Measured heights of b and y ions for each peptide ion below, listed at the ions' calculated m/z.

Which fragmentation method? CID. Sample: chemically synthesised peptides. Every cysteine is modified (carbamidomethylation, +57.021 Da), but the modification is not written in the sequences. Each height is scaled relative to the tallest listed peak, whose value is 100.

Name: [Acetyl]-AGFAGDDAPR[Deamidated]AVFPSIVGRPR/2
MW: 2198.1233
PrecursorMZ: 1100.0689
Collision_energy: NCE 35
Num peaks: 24
389.182 2 b4+
485.294 2 y4+
561.230 1 b6+
564.338 1 y10++
584.363 2 y5+
599.856 10 y11++
676.257 2 b7+
697.447 1 y6+
726.925 6 y13++
747.294 5 b8+
762.444 100 y14++
819.957 36 y15++
881.532 13 y8+
886.436 1 b18++
905.982 1 y17++
941.500 2 y18++
964.487 1 b19++
1001.432 3 b10+
1015.034 3 y19++
1028.600 8 y9+
1043.545 2 y20++
1072.469 3 b11+
1127.668 5 y10+
1198.705 14 y11+

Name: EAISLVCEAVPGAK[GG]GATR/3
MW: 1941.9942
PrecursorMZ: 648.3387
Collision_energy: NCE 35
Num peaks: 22
201.087 2 b2+
314.171 2 b3+
323.685 2 y5++
401.203 2 b4+
404.225 3 y4+
436.241 100 y8++
485.775 24 y9++
514.287 2 b5+
521.294 3 y10++
585.815 5 y11++
613.356 4 b6+
665.830 43 y12++
715.364 72 y13++
771.906 19 y14++
773.386 1 b7+
774.422 2 y7+
815.422 30 y15++
871.474 20 y8+
884.949 1 b17++
907.483 1 y17++
973.466 3 b9+
1072.534 5 b10+

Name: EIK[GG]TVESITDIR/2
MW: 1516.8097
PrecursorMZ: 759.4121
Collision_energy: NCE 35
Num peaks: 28
243.134 5 b2+
288.203 68 y2+
403.230 16 y3+
466.756 32 y8++
485.272 31 b3+
504.278 38 y4+
507.777 2 b8++
517.280 5 y9++
558.301 3 b9++
586.320 6 b4+
615.814 50 b10++
617.362 18 y5+
638.349 100 y10++
672.356 9 b11++
685.388 16 b5+
694.891 19 y11++
704.394 56 y6+
814.430 10 b6+
833.436 53 y7+
901.463 4 b7+
932.505 41 y8+
1014.547 12 b8+
1033.552 97 y9+
1115.594 8 b9+
1230.621 30 b10+
1275.690 3 y10+
1343.705 11 b11+
1388.774 4 y11+

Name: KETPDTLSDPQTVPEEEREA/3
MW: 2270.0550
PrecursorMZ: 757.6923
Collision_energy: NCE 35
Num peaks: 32
359.193 3 b3+
375.199 1 y3+
430.193 23 y7++
456.245 1 b4+
479.727 4 y8++
504.241 2 y4+
542.761 2 b10++
571.272 2 b5+
594.281 1 y10++
606.791 3 b11++
633.284 12 y5+
642.807 17 y11++
657.315 9 b12++
672.320 4 b6+
700.320 3 y12++
706.849 63 b13++
743.836 5 y13++
762.326 1 y6+
785.404 5 b7+
859.379 100 y7+
872.436 4 b8+
884.418 2 b16++
948.939 1 b17++
956.942 2 y17++
958.448 4 y8+
987.463 10 b9+
1026.990 4 b18++
1059.495 2 y9+
1071.987 1 y19++
1212.574 1 b11+
1284.607 2 y11+
1412.690 6 b13+

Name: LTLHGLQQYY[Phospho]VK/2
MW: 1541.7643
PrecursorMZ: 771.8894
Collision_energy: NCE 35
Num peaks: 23
246.181 2 y2+
465.282 11 b4+
489.211 12 y3+
522.303 4 b5+
527.788 1 b9++
608.282 59 y9++
635.388 10 b6+
649.302 5 b10++
652.274 11 y4+
664.824 25 y10++
698.837 2 b11++
715.347 10 y11++
763.446 100 b7+
780.333 1 y5+
891.505 26 b8+
908.391 1 y6+
1021.475 9 y7+
1054.568 12 b9+
1078.497 62 y8+
1215.556 10 y9+
1297.598 9 b10+
1328.640 2 y10+
1396.666 9 b11+

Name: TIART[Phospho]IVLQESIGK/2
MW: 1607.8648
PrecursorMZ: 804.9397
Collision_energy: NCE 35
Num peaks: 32
286.176 1 b3+
317.218 8 y3+
387.721 2 y7++
404.250 22 y4+
418.225 2 b7++
437.256 2 y8++
442.277 6 b4+
493.798 2 y9++
533.293 17 y5+
538.797 8 b9++
584.305 4 y10++
603.318 7 b10++
623.291 11 b5+
646.834 3 b11++
661.352 18 y6+
662.355 11 y11++
697.874 30 y12++
703.376 2 b12++
731.887 100 b13++
736.375 6 b6+
754.416 7 y13++
774.436 53 y7+
835.444 34 b7+
873.504 27 y8+
948.528 30 b8+
986.588 26 y9+
1076.586 71 b9+
1167.602 4 y10+
1205.629 18 b10+
1292.661 3 b11+
1405.745 8 b12+
1462.766 6 b13+

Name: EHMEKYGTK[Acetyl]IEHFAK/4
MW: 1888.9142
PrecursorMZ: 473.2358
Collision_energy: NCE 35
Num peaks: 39
147.113 1 y1+
183.113 1 y3++
199.578 1 b3++
218.150 3 y2+
248.806 32 y6+++
251.642 7 y4++
267.109 4 b2+
339.191 1 y8+++
358.198 2 y9+++
365.218 10 y3+
372.706 4 y6++
382.846 2 b9+++
398.149 3 b3+
409.679 3 b6++
412.552 29 y10+++
420.541 1 b10+++
438.189 2 b7++
455.250 19 y11+++
457.758 15 y7++
488.713 7 b8++
498.265 11 y12+++
502.277 10 y4+
508.282 5 y8++
509.242 14 b12+++
527.192 2 b4+
536.793 31 y9++
541.945 100 y13+++
558.264 8 b13+++
573.766 4 b9++
581.943 31 b14+++
587.631 14 y14+++
618.325 16 y10++
630.308 2 b10++
631.320 10 y5+
655.287 2 b5+
682.372 5 y11++
744.404 4 y6+
746.893 4 y12++
812.414 1 y13++

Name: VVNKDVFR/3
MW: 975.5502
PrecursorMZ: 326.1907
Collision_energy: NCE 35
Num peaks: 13
175.119 3 y1+
199.144 12 b2+
211.132 1 y3++
268.645 2 y4++
278.658 3 b5++
313.187 3 b3+
322.187 1 y2+
389.714 100 y6++
401.727 6 b7++
421.256 4 y3+
439.248 77 y7++
536.283 4 y4+
556.309 1 b5+